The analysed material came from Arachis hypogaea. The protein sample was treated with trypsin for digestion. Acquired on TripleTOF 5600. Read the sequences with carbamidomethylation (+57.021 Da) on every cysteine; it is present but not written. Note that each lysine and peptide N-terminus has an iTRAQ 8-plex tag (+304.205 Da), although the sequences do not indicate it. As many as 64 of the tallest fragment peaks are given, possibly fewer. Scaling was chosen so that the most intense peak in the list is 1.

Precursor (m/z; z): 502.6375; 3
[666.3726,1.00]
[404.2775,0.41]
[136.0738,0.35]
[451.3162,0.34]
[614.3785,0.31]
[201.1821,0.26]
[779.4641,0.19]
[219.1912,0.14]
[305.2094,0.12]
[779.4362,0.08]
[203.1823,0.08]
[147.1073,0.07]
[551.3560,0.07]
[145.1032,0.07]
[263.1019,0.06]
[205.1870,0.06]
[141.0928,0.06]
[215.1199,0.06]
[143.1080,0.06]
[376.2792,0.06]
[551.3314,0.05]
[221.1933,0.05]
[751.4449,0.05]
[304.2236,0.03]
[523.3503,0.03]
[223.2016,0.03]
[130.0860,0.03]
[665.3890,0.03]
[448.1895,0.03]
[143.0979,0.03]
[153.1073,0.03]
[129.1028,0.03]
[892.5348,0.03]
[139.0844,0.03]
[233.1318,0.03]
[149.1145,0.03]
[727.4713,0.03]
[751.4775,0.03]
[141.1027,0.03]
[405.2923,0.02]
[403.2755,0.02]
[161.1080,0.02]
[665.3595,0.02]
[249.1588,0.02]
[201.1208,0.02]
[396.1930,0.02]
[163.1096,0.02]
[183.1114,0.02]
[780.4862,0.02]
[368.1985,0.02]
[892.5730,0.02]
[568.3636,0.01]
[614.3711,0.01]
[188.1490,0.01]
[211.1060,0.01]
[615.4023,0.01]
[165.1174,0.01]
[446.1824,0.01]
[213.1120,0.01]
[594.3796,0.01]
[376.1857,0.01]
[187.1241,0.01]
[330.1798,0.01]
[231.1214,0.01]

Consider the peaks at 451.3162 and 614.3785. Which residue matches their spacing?
The interval measures 163.0623 and matches tyrosine (Y), residue mass 163.0633.

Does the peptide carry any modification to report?
No, there is none to report.

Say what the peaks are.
{"b3": 666.3726, "b1": 404.2775, "Imm-Y": 136.0738, "y1": 451.3162, "y2": 614.3785, "b4": 779.4641, "tag ion": 305.2094, "b2": 551.3560, "int(FD)": 263.1019, "a1": 376.2792, "a2": 523.3503, "b5": 892.5348, "y3": 727.4713, "int(FDL)": 376.1857}

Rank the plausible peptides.
* VFDLLYK	very high

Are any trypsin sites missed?
The peptide contains none.

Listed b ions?
b1, b2, b3, b4 and b5.

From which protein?
Calnexin homolog (Ahy_A03g012339, A0A445DT61), residues 438 to 444 (not unique: other genes encoding it, 1).